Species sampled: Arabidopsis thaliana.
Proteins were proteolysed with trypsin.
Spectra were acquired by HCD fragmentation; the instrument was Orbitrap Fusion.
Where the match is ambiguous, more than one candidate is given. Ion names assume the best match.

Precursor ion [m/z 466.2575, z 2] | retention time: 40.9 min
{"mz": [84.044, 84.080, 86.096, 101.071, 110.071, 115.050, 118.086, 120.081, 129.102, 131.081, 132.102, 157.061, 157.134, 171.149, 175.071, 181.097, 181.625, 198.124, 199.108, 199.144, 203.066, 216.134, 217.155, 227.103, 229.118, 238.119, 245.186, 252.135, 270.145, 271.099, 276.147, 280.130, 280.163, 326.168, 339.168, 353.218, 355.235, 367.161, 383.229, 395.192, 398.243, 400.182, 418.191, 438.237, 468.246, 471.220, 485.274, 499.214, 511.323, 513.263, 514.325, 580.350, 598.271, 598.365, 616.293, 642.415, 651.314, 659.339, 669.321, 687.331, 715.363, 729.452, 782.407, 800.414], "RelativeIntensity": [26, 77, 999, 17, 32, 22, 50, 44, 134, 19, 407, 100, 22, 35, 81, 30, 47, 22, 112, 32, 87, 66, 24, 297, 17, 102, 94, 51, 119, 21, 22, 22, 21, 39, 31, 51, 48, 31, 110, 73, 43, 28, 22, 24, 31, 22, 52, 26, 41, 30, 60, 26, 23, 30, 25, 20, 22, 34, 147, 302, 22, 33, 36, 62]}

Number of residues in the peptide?
9 residues long.

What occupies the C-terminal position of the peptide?
L/I = leucine or isoleucine.

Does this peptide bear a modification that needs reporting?
Negative.

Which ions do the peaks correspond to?
y1 (132.102), y2 (245.186), y5 (514.325), y6 (642.415), y7 (729.452), b2 (203.066), b4 (418.191), b6 (616.293), b7 (687.331), b8 (800.414), b4-H2O (400.182), b7-H2O (669.321), b8-H2O (782.407), a2 (175.071), a7 (659.339), int PT-H2O (181.097), int SK-H2O (198.124), int PT (199.108), int SK (216.134), int PTA-H2O (252.135), int PTA (270.145), int PTAL (383.229), int KPTA (398.243), Imm-K-NH3 (84.080), Imm-L/I (86.096)

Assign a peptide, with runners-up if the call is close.
  SDSKPTALL (0.99)

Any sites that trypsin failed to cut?
No, none.

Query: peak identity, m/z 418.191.
It is b4 at m/z 418.191: the first 4 residues (SDSK), charge 1+.

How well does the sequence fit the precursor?
Theoretical m/z 466.2584; mass error -1.9 ppm.

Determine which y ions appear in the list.
y1, y2, y5, y6 and y7.